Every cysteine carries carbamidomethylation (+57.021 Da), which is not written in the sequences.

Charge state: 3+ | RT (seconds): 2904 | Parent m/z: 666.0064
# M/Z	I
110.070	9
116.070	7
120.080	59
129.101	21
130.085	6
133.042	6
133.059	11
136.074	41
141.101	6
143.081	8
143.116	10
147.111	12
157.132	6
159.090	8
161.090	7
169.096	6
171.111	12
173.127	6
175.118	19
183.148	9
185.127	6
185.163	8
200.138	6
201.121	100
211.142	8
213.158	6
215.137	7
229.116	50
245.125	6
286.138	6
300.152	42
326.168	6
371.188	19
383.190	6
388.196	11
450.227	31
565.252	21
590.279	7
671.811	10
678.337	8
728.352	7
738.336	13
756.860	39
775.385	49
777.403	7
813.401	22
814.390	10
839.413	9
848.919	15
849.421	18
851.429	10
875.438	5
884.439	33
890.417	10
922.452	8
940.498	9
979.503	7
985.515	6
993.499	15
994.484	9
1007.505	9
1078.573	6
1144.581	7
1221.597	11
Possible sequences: unknown

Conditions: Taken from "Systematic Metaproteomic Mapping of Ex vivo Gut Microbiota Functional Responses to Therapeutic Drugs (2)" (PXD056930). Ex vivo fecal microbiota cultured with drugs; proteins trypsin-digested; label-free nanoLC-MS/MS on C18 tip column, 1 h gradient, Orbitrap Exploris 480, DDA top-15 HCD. Digestion of the proteins employed trypsin. Setup: Orbitrap Exploris 480, HCD.